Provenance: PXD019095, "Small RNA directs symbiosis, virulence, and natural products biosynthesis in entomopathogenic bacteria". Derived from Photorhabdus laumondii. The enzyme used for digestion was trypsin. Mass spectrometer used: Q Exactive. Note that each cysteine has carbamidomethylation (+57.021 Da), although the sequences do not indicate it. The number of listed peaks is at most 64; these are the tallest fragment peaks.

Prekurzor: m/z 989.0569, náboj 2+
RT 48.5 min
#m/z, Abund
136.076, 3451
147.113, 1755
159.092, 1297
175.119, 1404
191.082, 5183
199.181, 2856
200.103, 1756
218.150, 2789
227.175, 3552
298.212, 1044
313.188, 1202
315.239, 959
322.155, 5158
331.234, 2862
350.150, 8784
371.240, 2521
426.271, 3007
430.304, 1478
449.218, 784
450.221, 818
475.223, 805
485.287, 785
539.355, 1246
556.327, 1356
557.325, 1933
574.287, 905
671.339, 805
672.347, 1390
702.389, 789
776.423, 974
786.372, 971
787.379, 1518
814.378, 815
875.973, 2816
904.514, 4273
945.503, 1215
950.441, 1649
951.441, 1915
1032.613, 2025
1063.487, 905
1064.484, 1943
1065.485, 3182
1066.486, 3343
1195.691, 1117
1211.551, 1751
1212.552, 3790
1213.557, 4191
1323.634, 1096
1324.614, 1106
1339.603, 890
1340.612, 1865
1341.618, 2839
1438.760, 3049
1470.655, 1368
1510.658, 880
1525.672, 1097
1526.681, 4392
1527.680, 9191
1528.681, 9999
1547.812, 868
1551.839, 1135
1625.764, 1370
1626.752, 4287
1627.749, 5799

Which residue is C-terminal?
Lysine [K].

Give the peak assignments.
136.076,Imm-Y
147.113,y1
199.181,a2
218.150,y2
227.175,b2
298.212,b3
313.188,IAQ internal
331.234,y3
426.271,b4
430.304,y4
475.223,PDYV internal
539.355,b5
574.287,PDYVV internal
776.423,y13^2+
875.973,y15^2+
904.514,y8
945.503,b8
1032.613,y9
1438.760,y12
1547.812,b13
1551.839,y13

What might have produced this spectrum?
LIAQIDQYKPDYVVLAK (0.99)

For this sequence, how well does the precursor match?
The error is +0.5 ppm, given a calculated m/z of 989.0564.